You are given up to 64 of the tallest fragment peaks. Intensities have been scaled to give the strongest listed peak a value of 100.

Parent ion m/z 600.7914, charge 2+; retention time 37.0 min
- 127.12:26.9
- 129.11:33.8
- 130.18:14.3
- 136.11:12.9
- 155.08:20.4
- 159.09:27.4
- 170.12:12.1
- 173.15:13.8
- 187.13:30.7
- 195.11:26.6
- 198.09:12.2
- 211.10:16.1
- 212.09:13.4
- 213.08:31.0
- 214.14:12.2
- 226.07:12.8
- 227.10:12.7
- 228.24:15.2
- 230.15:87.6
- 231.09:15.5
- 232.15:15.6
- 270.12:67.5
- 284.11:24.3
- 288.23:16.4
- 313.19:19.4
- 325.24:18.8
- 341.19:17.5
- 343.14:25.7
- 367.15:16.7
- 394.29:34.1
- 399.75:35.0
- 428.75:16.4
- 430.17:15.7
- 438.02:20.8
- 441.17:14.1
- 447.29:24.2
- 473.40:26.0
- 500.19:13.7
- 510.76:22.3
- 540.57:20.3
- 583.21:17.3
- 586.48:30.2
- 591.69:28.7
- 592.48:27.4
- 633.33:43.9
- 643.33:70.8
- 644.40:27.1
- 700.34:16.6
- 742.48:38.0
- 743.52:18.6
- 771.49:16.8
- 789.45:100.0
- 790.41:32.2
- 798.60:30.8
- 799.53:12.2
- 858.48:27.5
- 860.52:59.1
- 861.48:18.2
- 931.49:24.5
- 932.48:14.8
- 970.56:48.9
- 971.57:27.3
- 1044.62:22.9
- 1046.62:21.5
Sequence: GPDAAGVWSQGR (0.99)
Molecular formula: C51H77N17O17
Calculated monoisotopic mass: 1199.5683 Da
Protein match: asparagine synthase (glutamine-hydrolyzing) (MSMEI_2532, I7FBU9)
Taxon: Mycolicibacterium smegmatis
Observed mass: 1199.568 Da
Order not shown by the fragments: G1-P2, G6-V7, S9-Q10, G11-R12
Explained peaks:
- 232.15: y2 +GR
- 447.29: y4 +SQ
- 633.33: y5 +W
- 789.45: y7 +GV
- 860.52: y8 +A
- 931.49: y9 +A
- 1046.62: y10 +D
- 155.08: b2 +GP
- 270.12: b3 +D
- 341.19: b4 +A
- 343.14: y3-NH3
- 394.29: b5-H2O
- 127.12: a2
- 313.19: a4
- 591.69: precursor-H2O^2+
- 159.09: imm(W)
- 790.41: y7 iso1
- 861.48: y8 iso1
- 932.48: y9 iso1

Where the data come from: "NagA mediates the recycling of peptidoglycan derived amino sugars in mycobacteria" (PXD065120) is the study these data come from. Organism of origin: Mycolicibacterium smegmatis. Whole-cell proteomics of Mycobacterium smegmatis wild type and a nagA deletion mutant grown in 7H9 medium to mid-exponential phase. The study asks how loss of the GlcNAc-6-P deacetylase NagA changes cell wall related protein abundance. Sample conditions: material: whole cells; medium: Middlebrook 7H9; time: mid-exponential phase (OD600 0.8); genotype: wild type. Enzyme: trypsin. Data acquired on Orbitrap Fusion. Expect fragment mass errors of up to 0.5 m/z.